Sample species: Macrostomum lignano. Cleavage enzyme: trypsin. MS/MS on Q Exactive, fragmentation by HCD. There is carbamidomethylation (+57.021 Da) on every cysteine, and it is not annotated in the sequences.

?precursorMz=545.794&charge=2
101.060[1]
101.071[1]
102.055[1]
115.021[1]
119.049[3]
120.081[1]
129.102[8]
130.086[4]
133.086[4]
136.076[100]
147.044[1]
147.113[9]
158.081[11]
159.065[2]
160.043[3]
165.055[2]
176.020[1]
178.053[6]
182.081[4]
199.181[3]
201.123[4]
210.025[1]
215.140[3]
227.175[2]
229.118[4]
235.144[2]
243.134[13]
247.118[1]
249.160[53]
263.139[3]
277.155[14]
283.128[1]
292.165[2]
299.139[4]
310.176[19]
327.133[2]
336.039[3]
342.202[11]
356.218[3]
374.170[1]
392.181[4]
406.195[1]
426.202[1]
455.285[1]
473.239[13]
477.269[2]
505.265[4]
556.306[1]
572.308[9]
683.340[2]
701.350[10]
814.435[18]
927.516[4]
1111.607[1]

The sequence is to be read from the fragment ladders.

The precursor is at m/z 545.794, its charge is 2+, and its neutral mass is 1089.573 Da.

y ions, from the C-terminus, starting at water plus a proton (19.018):
y1 147.113: +128.095 = K
y2 310.176: +163.063 = Y
y3 473.239: +163.063 = Y
y4 572.308: +99.069 = V
y5 701.350: +129.042 = E
y6 814.435: +113.085 = L/I
y7 927.516: +113.081 = L/I
Final y -> MH+: 163.06 = Y

The matched peptide is YLIEVYYK, calculated mass 1089.575 Da. Note that the steps do not separate L from I.

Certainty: very strong, 99%
Identified fragments:
Imm-E	102.06
y1-H2O	129.10
y1-NH3	130.09
Imm-Y	136.08
y1	147.11
int LI-CO	199.18
int EV-CO	201.12
int IE-CO	215.14
int LI	227.18
int EV	229.12
int VY-CO	235.14
int IE	243.13
a2	249.16
int VY	263.14
b2	277.16
y2-H2O	292.17
int YY-CO	299.14
y2	310.18
int YY	327.13
int IEV	342.20
int LIE	356.22
int EVY-H2O	374.17
int EVY	392.18
int VYY	426.20
int LIEV	455.29
y3	473.24
int IEVY	505.27
y4	572.31
y5-H2O	683.34
y5	701.35
y6	814.44
y7	927.52